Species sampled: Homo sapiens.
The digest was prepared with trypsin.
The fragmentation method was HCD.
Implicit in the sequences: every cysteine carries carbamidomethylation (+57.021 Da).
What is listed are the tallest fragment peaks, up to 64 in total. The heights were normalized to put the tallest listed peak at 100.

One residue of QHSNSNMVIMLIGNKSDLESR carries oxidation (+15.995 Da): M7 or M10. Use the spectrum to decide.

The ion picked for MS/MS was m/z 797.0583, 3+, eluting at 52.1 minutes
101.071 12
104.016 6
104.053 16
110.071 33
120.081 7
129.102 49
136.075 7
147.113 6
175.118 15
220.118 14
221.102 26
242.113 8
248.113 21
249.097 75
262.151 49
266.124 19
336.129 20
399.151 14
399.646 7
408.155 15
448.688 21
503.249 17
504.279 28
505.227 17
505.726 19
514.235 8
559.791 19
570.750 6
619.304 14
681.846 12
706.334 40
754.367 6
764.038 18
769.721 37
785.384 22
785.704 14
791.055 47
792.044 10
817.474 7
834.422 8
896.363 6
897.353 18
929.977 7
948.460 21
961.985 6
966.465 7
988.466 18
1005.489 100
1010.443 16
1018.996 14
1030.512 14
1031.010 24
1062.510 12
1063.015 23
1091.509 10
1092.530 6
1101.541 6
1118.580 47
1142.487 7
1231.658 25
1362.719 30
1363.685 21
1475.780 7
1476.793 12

The site is M7, and the peptide is written QHSNSNM[Oxidation]VIMLIGNKSDLESR. Modification at M7 explains b7++ at 408.155, y12++ at 681.846 and y12 at 1362.719; modification at M10 does not.

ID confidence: confident
Peak identities:
175.118 y1
262.151 y2
504.279 y4
619.304 y5
706.334 y6
834.422 y7
948.460 y8
1005.489 y9
503.249 y9++
1118.580 y10
559.791 y10++
1231.658 y11
1362.719 y12
681.846 y12++
1475.780 y13
961.985 y17++
1018.996 y18++
1062.510 y19++
754.367 y20+++
266.124 b2
408.155 b7++
514.235 b9++
988.466 y9-NH3
1101.541 y10-NH3
248.113 b2-H2O
249.097 b2-NH3
336.129 b3-NH3
399.151 b7-H2O++
399.646 b7-NH3++
896.363 b8-H2O
897.353 b8-NH3
448.688 b8-H2O++
1010.443 b9-NH3
505.227 b9-H2O++
505.726 b9-NH3++
570.750 b10-H2O++
101.071 a1
791.055 prec-H2O+++
104.053 M immonium
110.071 H immonium
1063.015 y19++ isotope
1476.793 y13 isotope